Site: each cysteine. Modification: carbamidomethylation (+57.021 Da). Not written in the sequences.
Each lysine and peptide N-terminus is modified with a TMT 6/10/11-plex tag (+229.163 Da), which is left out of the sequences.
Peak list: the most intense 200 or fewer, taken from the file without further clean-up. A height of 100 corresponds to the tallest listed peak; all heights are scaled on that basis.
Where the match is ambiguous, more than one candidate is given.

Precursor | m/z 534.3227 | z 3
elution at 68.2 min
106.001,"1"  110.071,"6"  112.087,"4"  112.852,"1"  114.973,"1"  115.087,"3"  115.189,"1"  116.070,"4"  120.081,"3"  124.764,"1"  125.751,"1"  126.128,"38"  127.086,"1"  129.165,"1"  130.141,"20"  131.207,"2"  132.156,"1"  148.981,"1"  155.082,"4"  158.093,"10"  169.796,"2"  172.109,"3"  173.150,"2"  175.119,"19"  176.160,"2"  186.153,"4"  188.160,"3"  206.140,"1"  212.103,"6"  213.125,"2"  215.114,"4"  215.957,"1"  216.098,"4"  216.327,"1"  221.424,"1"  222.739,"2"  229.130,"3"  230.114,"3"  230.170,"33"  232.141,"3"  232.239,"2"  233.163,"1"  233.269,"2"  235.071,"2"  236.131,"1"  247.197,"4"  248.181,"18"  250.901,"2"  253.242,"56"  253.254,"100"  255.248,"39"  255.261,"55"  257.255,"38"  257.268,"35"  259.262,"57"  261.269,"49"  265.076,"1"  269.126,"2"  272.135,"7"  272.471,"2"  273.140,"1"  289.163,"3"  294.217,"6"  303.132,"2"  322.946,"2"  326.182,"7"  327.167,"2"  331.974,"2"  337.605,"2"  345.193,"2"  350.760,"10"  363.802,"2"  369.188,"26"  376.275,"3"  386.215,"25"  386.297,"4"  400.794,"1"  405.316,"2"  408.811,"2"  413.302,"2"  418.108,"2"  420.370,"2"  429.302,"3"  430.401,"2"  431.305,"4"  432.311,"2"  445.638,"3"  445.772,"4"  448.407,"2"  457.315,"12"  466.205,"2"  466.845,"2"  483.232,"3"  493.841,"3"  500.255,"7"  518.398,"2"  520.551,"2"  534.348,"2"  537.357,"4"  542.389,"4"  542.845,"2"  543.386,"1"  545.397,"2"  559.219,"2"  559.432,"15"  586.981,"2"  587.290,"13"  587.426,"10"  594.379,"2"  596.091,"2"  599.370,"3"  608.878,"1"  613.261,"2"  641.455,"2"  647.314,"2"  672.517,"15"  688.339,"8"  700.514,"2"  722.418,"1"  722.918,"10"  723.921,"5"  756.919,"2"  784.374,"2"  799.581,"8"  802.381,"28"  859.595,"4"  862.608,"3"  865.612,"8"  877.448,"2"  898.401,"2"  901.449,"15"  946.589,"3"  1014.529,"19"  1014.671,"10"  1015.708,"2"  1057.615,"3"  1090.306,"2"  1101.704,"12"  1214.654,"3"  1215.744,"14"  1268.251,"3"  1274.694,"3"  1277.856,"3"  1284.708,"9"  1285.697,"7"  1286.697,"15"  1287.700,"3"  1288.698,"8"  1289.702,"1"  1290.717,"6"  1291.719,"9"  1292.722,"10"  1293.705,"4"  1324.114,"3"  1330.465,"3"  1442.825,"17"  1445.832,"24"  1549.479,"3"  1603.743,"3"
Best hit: KLVNTSNPGGR 90%
Modified residues: only the fixed ones
Matched intensity: 34%
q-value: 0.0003
From protein: Regulator of nonsense transcripts 1 (MGAL_10B032222, A0A8B6E947)
Protein positions: 496-506
Species: Mytilus galloprovincialis
Measured neutral mass: 1599.946 Da
Residues whose order the peaks leave open: none
Identified fragments: y1 = 175.119, y2 = 232.141, y3 = 289.163, y4 = 386.215, y5 = 500.255, y6 = 587.290, y7 = 688.339, y8 = 802.381, y9 = 901.449, y10 = 1014.529, b1 = 587.426, b1++ = 294.217, b2 = 700.514, b2++ = 350.760, b3 = 799.581, b4++ = 457.315, b5 = 1014.671, b6 = 1101.704, b7 = 1215.744, y1-NH3 = 158.093, y2-NH3 = 215.114, y3-NH3 = 272.135, y4-NH3 = 369.188, y5-NH3 = 483.232, y8-H2O = 784.374, b6-NH3++ = 542.845, b7-H2O++ = 599.370, a1 = 559.432, a2 = 672.517, int PGG = 212.103, int NPG = 269.126, int NTS = 303.132, imm(R-NH3) = 112.087, whole tag = 230.170, reporter ion = 126.128, reporter ion = 130.141, y3-NH3 M+1 = 273.140

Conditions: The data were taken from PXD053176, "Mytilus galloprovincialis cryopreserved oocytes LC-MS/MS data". The sample derives from Mytilus galloprovincialis. The sample: material: oocytes; multiplexed conditions: seawater control, DMSO 1.5 M, ethylene glycol 1.5 M, each cryoprotectant with flash freezing or monitored slow freezing; fraction: 8. The proteins underwent trypsin digestion. Measured on LTQ Orbitrap Elite.